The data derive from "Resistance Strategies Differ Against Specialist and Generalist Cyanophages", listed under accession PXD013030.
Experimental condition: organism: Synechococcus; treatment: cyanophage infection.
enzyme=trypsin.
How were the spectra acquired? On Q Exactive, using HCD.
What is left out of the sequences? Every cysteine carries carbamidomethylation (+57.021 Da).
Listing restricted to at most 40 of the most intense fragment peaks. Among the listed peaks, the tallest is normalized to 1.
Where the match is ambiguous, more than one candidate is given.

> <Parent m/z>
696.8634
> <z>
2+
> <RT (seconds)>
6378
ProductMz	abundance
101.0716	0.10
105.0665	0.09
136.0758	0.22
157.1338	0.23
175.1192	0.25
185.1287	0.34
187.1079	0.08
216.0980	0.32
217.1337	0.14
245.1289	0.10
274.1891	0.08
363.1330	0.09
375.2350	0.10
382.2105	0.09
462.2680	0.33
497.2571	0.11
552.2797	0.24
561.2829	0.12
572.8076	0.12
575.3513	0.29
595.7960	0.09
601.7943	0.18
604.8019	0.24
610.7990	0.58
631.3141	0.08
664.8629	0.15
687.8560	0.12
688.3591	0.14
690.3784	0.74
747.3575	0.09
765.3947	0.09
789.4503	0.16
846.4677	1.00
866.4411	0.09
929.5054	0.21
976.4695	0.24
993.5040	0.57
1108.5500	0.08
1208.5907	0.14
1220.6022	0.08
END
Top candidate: LASQM(+15.99)GVDLSTVR
Conf.: high, 99%
Other contenders: none close
Modified residues: oxidation on M5 | Formula: C57H101N17O21S | Theoretical neutral mass: 1391.7079 Da | Error: +3.1 ppm | Explained intensity: 77% | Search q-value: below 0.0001 | Observed mass: 1391.712 Da | Order not shown by the fragments: L1-A2
Fragment annotation:
101.0716	Imm-Q
157.1338	a2
175.1192	y1
185.1287	b2
216.0980	int(SQ)
274.1891	y2
363.1330	int(SQM(+15.99))
375.2350	y3
382.2105	b4-H2O
462.2680	y4
497.2571	y9++
552.2797	y10-H2O++
561.2829	y10++
575.3513	y5
595.7960	y11-H2O++
604.8019	y11++
631.3141	y12-H2O++
664.8629	precursor-CH4SO++
687.8560	precursor-H2O++
688.3591	precursor-H2O++ M+1
690.3784	y6
789.4503	y7
846.4677	y8
929.5054	y9-CH4SO
976.4695	y9-NH3
993.5040	y9
1208.5907	y11